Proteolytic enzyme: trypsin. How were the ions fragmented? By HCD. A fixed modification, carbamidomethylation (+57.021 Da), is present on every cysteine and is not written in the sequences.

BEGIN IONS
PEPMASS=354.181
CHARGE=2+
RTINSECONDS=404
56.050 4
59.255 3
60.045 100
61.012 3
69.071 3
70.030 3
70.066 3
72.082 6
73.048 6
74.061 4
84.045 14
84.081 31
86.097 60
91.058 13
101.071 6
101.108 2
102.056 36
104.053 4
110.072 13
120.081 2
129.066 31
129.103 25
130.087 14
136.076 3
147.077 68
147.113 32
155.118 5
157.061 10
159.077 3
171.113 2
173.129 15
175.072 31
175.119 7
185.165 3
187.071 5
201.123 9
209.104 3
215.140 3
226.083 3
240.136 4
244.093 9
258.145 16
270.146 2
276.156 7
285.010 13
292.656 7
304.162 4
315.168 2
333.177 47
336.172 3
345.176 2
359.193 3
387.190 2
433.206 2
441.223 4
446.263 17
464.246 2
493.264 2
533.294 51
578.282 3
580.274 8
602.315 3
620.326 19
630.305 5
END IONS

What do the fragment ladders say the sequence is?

The neutral mass of the precursor (m/z 354.181, 2+) is 706.347 Da.

y ions read from the C-terminal end; the starting point is water plus a proton (19.018):
y1 147.113: +128.095 = K
y2 276.156: +129.043 = E
y3 333.177: +57.021 = G
y4 446.263: +113.086 = L/I
y5 533.294: +87.031 = S
y6 620.326: +87.032 = S
Mass difference, last y ion to MH+: 87.03 = S

SSSLGEK is the matched peptide, and its calculated mass is 706.350 Da. The ladders do not distinguish L from I.

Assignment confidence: highly likely, 90%
Fragment ions: 60.045 [a(1)], 147.077 [a(2)], 86.097 [Imm-L/I], 533.294 [y(5)], 333.177 [y(3)], 102.056 [Imm-E], 147.113 [y(1)], 84.081 [Imm-K-NH3], 175.072 [b(2)], 129.103 [y(1)-H2O], 620.326 [y(6)], 446.263 [y(4)], 258.145 [y(2)-H2O], 173.129 [SL-CO internal], 130.087 [y(1)-NH3], 84.045 [Imm-E-H2O], 157.061 [b(2)-H2O], 201.123 [SL internal], 244.093 [b(3)-H2O], 276.156 [y(2)], 187.071 [GE internal], 602.315 [y(6)-H2O], 159.077 [GE-CO internal], 101.108 [Imm-K], 345.176 [p-H2O^2], 387.190 [SLGE internal], 171.113 [LG internal], 315.168 [y(3)-H2O]